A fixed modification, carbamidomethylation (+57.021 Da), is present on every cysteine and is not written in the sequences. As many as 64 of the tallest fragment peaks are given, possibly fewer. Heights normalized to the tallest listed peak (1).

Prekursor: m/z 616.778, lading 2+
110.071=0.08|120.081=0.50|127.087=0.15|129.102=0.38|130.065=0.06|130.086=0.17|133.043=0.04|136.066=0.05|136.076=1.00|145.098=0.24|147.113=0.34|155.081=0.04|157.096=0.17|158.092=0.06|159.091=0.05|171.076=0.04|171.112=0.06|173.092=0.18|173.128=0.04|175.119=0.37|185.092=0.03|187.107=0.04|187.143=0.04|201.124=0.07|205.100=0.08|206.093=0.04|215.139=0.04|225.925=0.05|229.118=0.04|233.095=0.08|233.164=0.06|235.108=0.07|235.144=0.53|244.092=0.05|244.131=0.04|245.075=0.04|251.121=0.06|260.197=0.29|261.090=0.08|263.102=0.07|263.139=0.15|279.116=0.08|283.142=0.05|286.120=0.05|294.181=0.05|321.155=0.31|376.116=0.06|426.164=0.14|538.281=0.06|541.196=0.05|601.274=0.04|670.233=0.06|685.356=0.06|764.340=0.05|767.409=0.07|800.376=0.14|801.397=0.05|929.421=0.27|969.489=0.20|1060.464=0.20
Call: ATMEDFYDIK (confident, 99%)
Modifications: none | Calculated monoisotopic mass: 1231.5431 Da | Taxon: Solanum lycopersicum | Precursor neutral mass: 1231.541 Da | Stretches of unproven order: A1-T2, Y7-D8
Peak labels:
110.071=0.08 "unassigned"|120.081=0.50 "Imm-F"|127.087=0.15 "unassigned"|129.102=0.38 "y1-H2O"|130.065=0.06 "unassigned"|130.086=0.17 "y1-NH3"|133.043=0.04 "unassigned"|136.066=0.05 "unassigned"|136.076=1.00 "Imm-Y"|145.098=0.24 "a2"|147.113=0.34 "y1"|155.081=0.04 "b2-H2O"|157.096=0.17 "unassigned"|158.092=0.06 "unassigned"|159.091=0.05 "unassigned"|171.076=0.04 "unassigned"|171.112=0.06 "unassigned"|173.092=0.18 "b2"|173.128=0.04 "unassigned"|175.119=0.37 "unassigned"|185.092=0.03 "unassigned"|187.107=0.04 "unassigned"|187.143=0.04 "unassigned"|201.124=0.07 "internal DI-CO"|205.100=0.08 "internal TM-CO"|206.093=0.04 "unassigned"|215.139=0.04 "unassigned"|225.925=0.05 "unassigned"|229.118=0.04 "internal DI"|233.095=0.08 "internal TM"|233.164=0.06 "unassigned"|235.108=0.07 "internal DF-CO"|235.144=0.53 "unassigned"|244.092=0.05 "unassigned"|244.131=0.04 "unassigned"|245.075=0.04 "internal ED"|251.121=0.06 "unassigned"|260.197=0.29 "y2"|261.090=0.08 "internal ME"|263.102=0.07 "internal DF"|263.139=0.15 "unassigned"|279.116=0.08 "unassigned"|283.142=0.05 "unassigned"|286.120=0.05 "b3-H2O"|294.181=0.05 "unassigned"|321.155=0.31 "unassigned"|376.116=0.06 "internal MED"|426.164=0.14 "internal DFY"|538.281=0.06 "y4"|541.196=0.05 "internal DFYD"|601.274=0.04 "unassigned"|670.233=0.06 "unassigned"|685.356=0.06 "y5"|764.340=0.05 "unassigned"|767.409=0.07 "unassigned"|800.376=0.14 "y6"|801.397=0.05 "unassigned"|929.421=0.27 "y7"|969.489=0.20 "unassigned"|1060.464=0.20 "y8"

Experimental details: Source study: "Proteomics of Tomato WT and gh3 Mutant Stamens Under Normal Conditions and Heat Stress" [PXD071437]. Material from Solanum lycopersicum was analysed. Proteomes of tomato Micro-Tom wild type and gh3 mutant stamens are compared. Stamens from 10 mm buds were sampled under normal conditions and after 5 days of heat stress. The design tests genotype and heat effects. Stamens ground, lysed in SDT buffer, FASP tryptic digestion, nano-UPLC coupled to Q Exactive Plus orbitrap mass spectrometer. Sample conditions: strain: Micro-Tom; material: stamens from 10 mm floral buds. Digestion of the proteins employed trypsin.